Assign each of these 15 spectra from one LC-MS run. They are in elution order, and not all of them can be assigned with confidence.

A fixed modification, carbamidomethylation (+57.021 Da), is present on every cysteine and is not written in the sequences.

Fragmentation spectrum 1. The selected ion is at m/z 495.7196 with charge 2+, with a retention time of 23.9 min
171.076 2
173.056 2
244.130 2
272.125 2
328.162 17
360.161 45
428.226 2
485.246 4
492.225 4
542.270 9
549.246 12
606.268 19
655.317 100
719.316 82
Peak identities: {"y4": 492.225, "y5": 549.246, "y6": 606.268, "y7": 719.316, "y7++": 360.161, "b2": 173.056, "b3": 272.125, "y4-CH4SO": 428.226, "y5-CH4SO": 485.246, "y6-CH4SO": 542.270, "y7-CH4SO": 655.317, "y7-CH4SO++": 328.162, "a3": 244.130, "int P[Oxidation]G": 171.076}
Proposed sequence: DGVP[Oxidation]GGP[Oxidation]GM[Oxidation]R (75%) / none of these (25%)
Neutral mass: 989.425 Da

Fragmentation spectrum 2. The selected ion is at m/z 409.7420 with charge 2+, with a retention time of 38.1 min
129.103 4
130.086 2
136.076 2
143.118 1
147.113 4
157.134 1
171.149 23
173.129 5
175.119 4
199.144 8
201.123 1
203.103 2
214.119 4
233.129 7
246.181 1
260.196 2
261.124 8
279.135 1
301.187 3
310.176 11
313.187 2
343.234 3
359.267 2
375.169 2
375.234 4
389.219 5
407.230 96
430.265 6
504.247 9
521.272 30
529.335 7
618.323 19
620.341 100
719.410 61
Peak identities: {"y1": 147.113, "y2": 310.176, "y3": 407.230, "y4": 521.272, "y5": 620.341, "y6": 719.410, "b2": 199.144, "y1-H2O": 129.103, "y1-NH3": 130.086, "y3-H2O": 389.219, "y4-NH3": 504.247, "a2": 171.149, "int VN": 214.119, "int PY-CO": 233.129, "int PY": 261.124, "int VVN": 313.187, "int NPY": 375.169, "Y immonium": 136.076}
Proposed sequence: VVVNPYK (99%)
Theoretical neutral mass: 817.4698 Da | Cleavages seen: 6 of 6 | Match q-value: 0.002 | Neutral mass: 817.469 Da

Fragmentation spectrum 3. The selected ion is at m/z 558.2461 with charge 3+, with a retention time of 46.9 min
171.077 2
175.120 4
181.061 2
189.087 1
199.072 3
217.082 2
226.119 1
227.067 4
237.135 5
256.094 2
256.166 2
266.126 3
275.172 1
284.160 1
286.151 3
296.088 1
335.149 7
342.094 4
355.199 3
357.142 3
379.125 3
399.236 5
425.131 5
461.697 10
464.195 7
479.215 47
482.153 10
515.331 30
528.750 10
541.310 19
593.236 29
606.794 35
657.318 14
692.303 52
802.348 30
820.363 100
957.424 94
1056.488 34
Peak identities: {"y1": 175.120, "y2": 335.149, "y3": 464.195, "y4": 593.236, "y5": 692.303, "y6": 820.363, "y7": 957.424, "y7++": 479.215, "y8": 1056.488, "y8++": 528.750, "y10++": 606.794, "y11++": 657.318, "y6-H2O": 802.348, "b2-H2O": 227.067, "b3-H2O": 342.094, "a2": 217.082, "int VH": 237.135, "int GVV": 256.166, "int HQ": 266.126}
Proposed sequence: EN[Deamidated]DTGVVHQVEECR (90%)
Theoretical neutral mass: 1671.7159 Da | Cleavages seen: 10 of 13 | Neutral mass: 1671.716 Da

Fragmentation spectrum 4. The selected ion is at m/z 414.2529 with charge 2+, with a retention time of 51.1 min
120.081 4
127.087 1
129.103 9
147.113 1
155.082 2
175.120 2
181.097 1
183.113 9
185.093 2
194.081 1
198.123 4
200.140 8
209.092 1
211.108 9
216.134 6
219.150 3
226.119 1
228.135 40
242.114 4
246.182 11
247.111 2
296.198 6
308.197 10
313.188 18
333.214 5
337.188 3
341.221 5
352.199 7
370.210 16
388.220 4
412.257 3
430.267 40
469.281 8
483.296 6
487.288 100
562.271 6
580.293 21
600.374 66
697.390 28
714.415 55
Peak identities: {"y2": 246.182, "y3": 333.214, "y4": 430.267, "y5": 487.288, "y6": 600.374, "y7": 714.415, "b2": 228.135, "b3": 341.221, "y4-H2O": 412.257, "y5-H2O": 469.281, "y7-NH3": 697.390, "b2-NH3": 211.108, "a2": 200.140, "int GP-CO": 127.087, "int GP": 155.082, "int PS": 185.093, "int SK-H2O": 198.123, "int SK": 216.134, "int GPS": 242.114, "int PSK": 313.188, "int GPSK": 370.210}
Proposed sequence: LNIGPSKV (99%)
Theoretical neutral mass: 826.4913 Da | Cleavages seen: 6 of 7 | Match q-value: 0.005 | Neutral mass: 826.491 Da

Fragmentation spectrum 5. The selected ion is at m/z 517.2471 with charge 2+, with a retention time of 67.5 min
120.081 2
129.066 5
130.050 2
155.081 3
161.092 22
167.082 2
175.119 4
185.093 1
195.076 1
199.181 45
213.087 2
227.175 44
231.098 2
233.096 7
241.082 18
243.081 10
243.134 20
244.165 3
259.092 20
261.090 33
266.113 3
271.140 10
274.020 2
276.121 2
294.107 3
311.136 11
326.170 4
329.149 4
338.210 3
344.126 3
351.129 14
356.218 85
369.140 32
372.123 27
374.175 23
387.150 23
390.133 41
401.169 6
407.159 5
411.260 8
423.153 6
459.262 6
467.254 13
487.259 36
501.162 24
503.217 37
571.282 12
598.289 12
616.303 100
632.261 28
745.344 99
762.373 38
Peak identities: {"y2": 161.092, "b2": 227.175, "b3": 356.218, "b4": 487.259, "b5": 616.303, "b6": 745.344, "y3-H2O": 271.140, "y4-NH3": 401.169, "b3-H2O": 338.210, "b5-H2O": 598.289, "a2": 199.181, "a4": 459.262, "int EE-CO": 231.098, "int EM-CO": 233.096, "int EE-H2O": 241.082, "int EM-H2O": 243.081, "int LE": 243.134, "int EE": 259.092, "int EM": 261.090, "int EEQ-H2O": 369.140, "int EME-H2O": 372.123, "int LEM": 374.175, "int EEQ": 387.150, "int EME": 390.133, "int LEME": 503.217}
Proposed sequence: LLEMEEQAA (99%)
Theoretical neutral mass: 1032.4798 Da | Cleavages seen: 6 of 8 | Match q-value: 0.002 | Neutral mass: 1032.480 Da

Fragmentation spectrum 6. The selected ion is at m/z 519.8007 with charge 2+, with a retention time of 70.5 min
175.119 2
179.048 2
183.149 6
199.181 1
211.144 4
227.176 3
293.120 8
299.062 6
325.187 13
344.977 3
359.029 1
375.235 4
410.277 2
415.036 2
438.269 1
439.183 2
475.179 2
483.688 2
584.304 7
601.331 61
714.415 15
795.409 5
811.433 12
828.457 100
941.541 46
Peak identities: {"y1": 175.119, "y3": 375.235, "y5": 601.331, "y6": 714.415, "y7": 828.457, "y8": 941.541, "b2": 211.144, "b3": 325.187, "b4": 438.269, "y5-NH3": 584.304, "y7-NH3": 811.433, "a2": 183.149, "a4": 410.277}
Proposed sequence: PLNLPESLR (99%)
Theoretical neutral mass: 1037.5869 Da | Cleavages seen: 6 of 8 | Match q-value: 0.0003 | Neutral mass: 1037.587 Da

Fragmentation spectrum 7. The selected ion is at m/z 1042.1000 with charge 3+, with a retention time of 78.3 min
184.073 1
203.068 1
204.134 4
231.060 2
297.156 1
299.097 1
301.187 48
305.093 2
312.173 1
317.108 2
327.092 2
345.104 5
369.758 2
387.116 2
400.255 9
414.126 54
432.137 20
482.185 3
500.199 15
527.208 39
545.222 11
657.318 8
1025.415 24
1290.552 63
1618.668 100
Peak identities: {"y2": 204.134, "y3": 301.187, "y4": 400.255, "y14": 1618.668, "y18++": 1025.415, "y23++": 1290.552, "b2": 231.060, "b3": 345.104, "b4": 432.137, "b5": 545.222, "b3-H2O": 327.092, "b4-H2O": 414.126, "b5-H2O": 527.208, "a2": 203.068, "a3": 317.108, "int CSG": 305.093}
Proposed sequence: DN[Deamidated]NSIICSGLGDCVCGQCLCHTSDVPGK (75%) / DNN[Deamidated]SIICSGLGDCVCGQCLCHTSDVPGK (10%)
The fragments leave the site open.
Neutral mass: 3123.278 Da

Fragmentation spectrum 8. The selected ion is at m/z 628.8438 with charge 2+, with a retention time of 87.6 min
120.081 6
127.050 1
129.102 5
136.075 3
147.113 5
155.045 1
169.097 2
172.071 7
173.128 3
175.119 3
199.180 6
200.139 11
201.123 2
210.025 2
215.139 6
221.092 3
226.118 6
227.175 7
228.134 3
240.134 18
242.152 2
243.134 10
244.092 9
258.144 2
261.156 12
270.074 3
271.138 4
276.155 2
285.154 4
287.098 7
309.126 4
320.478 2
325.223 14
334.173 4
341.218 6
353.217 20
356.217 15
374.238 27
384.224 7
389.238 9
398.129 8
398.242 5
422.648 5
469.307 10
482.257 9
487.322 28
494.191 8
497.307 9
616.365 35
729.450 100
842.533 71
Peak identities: {"y1": 147.113, "y2": 261.156, "y3": 374.238, "y4": 487.322, "y5": 616.365, "y6": 729.450, "y7": 842.533, "b2": 172.071, "b3": 287.098, "y1-H2O": 129.102, "b2-NH3": 155.045, "b3-NH3": 270.074, "b4-NH3": 398.129, "int LL-CO": 199.180, "int LN-CO": 200.139, "int LE-CO": 215.139, "int LL": 227.175, "int LN": 228.134, "int QL": 242.152, "int LE": 243.134, "int DQ": 244.092, "int ILN": 341.218, "int LLE": 356.217}
Proposed sequence: GNDQLLEILNK (99%)
Theoretical neutral mass: 1255.6772 Da | Cleavages seen: 9 of 10 | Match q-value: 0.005 | Neutral mass: 1255.673 Da

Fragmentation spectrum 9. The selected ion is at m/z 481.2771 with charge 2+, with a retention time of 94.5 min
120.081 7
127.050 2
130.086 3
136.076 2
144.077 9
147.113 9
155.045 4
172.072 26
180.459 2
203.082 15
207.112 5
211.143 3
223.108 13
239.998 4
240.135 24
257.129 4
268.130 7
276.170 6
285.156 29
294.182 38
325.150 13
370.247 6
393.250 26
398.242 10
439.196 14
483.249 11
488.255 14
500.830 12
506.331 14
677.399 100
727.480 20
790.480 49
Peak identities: {"y1": 147.113, "y2": 294.182, "y3": 393.250, "y6": 677.399, "y7": 790.480, "b2": 172.072, "b3": 285.156, "y1-NH3": 130.086, "y2-H2O": 276.170, "b2-NH3": 155.045, "b3-NH3": 268.130, "b4-NH3": 325.150, "a2": 144.077, "int LGIN": 398.242, "F immonium": 120.081}
Proposed sequence: NGLGINVFK (98%)
Theoretical neutral mass: 960.5393 Da | Cleavages seen: 5 of 8 | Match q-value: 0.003 | Neutral mass: 960.540 Da

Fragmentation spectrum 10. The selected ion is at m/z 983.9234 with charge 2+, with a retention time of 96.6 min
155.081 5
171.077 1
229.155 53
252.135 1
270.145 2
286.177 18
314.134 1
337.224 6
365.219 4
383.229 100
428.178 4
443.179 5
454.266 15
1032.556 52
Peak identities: {"y2": 229.155, "y3": 286.177, "y4": 383.229, "y5": 454.266, "b4": 428.178, "y4-H2O": 365.219, "int PG": 155.081, "int PGP": 252.135, "int PTD": 314.134, "int PTDE": 443.179}
Proposed sequence: NPTDEYLEGM[Oxidation]MSEAPGPI (45%) / NPTDEYLEGMM[Oxidation]SEAPGPI (45%) / none of these (10%)
The fragments leave the site open.
Neutral mass: 1965.832 Da

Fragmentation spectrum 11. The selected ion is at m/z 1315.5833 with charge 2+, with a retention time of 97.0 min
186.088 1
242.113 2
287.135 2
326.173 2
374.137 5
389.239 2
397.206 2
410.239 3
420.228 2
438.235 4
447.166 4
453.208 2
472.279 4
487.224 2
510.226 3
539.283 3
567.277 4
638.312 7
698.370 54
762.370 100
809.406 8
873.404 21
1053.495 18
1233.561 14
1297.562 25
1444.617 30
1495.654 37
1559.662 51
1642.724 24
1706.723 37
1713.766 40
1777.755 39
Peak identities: {"y3": 389.239, "y6": 762.370, "y8": 1053.495, "y10": 1297.562, "y11": 1444.617, "y12": 1559.662, "y13": 1706.723, "y14": 1777.755, "b2": 186.088, "b3": 287.135, "y4-CH4SO": 472.279, "y6-CH4SO": 698.370, "y7-NH3": 873.404, "y10-CH4SO": 1233.561, "y12-CH4SO": 1495.654, "y13-CH4SO": 1642.724, "y14-CH4SO": 1713.766, "b5-H2O": 453.208, "b6-H2O": 510.226, "int PSG": 242.113, "int PVE": 326.173, "int PEM[Oxidation]": 374.137, "int PVEA": 397.206, "int PSGPV": 438.235, "int PEM[Oxidation]L": 487.224, "int PSGPVE": 567.277}
Proposed sequence: ANTPSGPVEAFDFDEYQPEM[Oxidation]LEK (65%) / ANTPSGPVEAFDFDEYQP[Oxidation]EMLEK (25%)
The fragments leave the site open.
Neutral mass: 2629.152 Da

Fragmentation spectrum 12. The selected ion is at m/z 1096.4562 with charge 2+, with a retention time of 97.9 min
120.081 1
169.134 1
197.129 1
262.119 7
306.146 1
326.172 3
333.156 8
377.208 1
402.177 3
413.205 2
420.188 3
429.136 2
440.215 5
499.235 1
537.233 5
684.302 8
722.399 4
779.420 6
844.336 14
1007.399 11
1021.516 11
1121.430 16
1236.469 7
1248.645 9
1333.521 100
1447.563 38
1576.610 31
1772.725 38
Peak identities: {"y3": 377.208, "y4": 537.233, "y5": 684.302, "y6": 844.336, "y7": 1007.399, "y8": 1121.430, "y9": 1236.469, "y10": 1333.521, "y11": 1447.563, "y12": 1576.610, "y14": 1772.725, "b2": 262.119, "b3": 333.156, "b4": 420.188, "b4-H2O": 402.177, "b5-H2O": 499.235, "int PV-CO": 169.134, "int PV": 197.129, "int FAS": 306.146, "int PVE": 326.172, "int SPVE": 413.205, "int PVEN": 440.215, "F immonium": 120.081}
Proposed sequence: [Carbamyl]-AFASPVENPDNYCFCTEK (80%) / none of these (20%)
Neutral mass: 2190.898 Da

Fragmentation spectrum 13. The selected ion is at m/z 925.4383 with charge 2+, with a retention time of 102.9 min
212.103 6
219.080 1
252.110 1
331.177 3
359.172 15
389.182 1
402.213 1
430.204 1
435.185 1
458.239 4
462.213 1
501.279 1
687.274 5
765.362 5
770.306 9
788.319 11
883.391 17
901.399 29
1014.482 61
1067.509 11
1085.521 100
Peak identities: {"y7": 765.362, "b3": 252.110, "b7": 687.274, "b8": 788.319, "b9": 901.399, "b10": 1014.482, "b11": 1085.521, "y4-H2O": 389.182, "b8-H2O": 770.306, "b9-H2O": 883.391, "b11-H2O": 1067.509, "int PN": 212.103, "int MS": 219.080, "int PNF": 359.172, "int PNFV": 458.239}
Proposed sequence: GGHFCGATLIAPNFVMSA (90%)
Theoretical neutral mass: 1848.8651 Da | Cleavages seen: 6 of 17 | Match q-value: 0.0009 | Neutral mass: 1848.862 Da

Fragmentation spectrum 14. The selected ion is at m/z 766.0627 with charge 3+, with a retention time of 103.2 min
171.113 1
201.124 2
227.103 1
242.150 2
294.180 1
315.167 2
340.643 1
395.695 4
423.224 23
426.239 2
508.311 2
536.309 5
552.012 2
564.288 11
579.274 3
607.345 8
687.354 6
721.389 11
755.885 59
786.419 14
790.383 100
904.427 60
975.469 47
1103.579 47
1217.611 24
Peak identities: {"y4": 564.288, "y6": 790.383, "y6++": 395.695, "y7": 904.427, "y8": 975.469, "y13++": 755.885, "b2": 171.113, "b3": 242.150, "b7": 687.354, "b8": 786.419, "int PE": 227.103, "int VPP": 294.180, "int SNL": 315.167, "int PPVE": 423.224, "int PPVEL": 536.309, "int PPVELA": 607.345}
Proposed sequence: VAAMSNLVPPVELANPENQFR (90%)
Theoretical neutral mass: 2295.1682 Da | Cleavages seen: 8 of 20 | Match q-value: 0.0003 | Neutral mass: 2295.166 Da

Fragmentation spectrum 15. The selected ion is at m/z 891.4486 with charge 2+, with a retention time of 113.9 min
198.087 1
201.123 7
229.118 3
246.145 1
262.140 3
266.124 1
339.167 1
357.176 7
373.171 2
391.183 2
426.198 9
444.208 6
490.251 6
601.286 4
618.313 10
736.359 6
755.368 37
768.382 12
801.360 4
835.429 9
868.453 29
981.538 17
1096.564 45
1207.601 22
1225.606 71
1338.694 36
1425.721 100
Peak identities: {"y2": 262.140, "y3": 391.183, "y4": 490.251, "y5": 618.313, "y6": 755.368, "y7": 868.453, "y8": 981.538, "y9": 1096.564, "y10": 1225.606, "y11": 1338.694, "y12": 1425.721, "b2": 229.118, "b3": 357.176, "b4": 444.208, "b7": 801.360, "y3-H2O": 373.171, "y5-NH3": 601.286, "y10-H2O": 1207.601, "y13-H2O++": 768.382, "b3-H2O": 339.167, "b4-H2O": 426.198, "a2": 201.123, "int HQ": 266.124}
Proposed sequence: DLQSLEDILHQVEN[Deamidated]K (99%)
Theoretical neutral mass: 1780.8843 Da | Cleavages seen: 12 of 14 | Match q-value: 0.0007 | Neutral mass: 1780.883 Da

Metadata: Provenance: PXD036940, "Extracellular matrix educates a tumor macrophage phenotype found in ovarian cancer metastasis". Species of origin: Homo sapiens. The sample: clinical group: ovarian cancer metastasis; extract: ECM enrichment, urea solubilization, trypsin digest. For digestion, trypsin was used. These spectra were measured on Q Exactive.